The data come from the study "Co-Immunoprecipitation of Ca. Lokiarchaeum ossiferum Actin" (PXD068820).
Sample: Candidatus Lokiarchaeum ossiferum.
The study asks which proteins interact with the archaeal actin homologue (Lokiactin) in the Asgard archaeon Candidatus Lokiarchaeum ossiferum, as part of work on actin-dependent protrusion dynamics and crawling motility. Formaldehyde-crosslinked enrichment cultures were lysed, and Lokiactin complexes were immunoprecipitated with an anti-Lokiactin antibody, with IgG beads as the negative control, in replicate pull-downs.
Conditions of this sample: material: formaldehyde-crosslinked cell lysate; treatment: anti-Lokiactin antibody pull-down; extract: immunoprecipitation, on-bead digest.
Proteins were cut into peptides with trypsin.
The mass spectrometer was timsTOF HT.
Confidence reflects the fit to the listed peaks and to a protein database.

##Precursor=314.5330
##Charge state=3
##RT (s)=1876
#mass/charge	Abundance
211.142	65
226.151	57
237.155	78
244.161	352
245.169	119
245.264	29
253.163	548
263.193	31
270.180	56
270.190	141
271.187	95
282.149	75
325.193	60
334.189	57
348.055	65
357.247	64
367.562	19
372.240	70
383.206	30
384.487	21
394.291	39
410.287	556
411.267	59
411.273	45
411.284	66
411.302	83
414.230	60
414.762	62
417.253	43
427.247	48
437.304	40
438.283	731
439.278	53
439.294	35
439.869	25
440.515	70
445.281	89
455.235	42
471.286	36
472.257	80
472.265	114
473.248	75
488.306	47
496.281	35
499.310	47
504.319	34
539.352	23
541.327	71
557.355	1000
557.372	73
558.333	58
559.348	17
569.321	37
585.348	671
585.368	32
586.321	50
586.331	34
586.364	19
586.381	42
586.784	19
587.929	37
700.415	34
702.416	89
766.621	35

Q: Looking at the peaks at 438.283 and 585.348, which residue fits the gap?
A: The gap is 147.065, which matches phenylalanine (F), residue mass 147.068.

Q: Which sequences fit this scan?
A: LRPAFIPK
Probability: 0.95

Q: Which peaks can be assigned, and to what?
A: 557.36 [a5], 438.28 [b4], 585.35 [b5], 410.29 [a4], 253.16 [b2-NH3], 244.16 [y2], 270.19 [b2], 472.27 [RPAF internal], 357.25 [y3], 414.76 [y7^2], 558.33 [y5-NH3], 504.32 [y4]

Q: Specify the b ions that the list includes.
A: b2, b4 and b5.

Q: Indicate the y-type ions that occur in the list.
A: y2, y3, y4 and y7.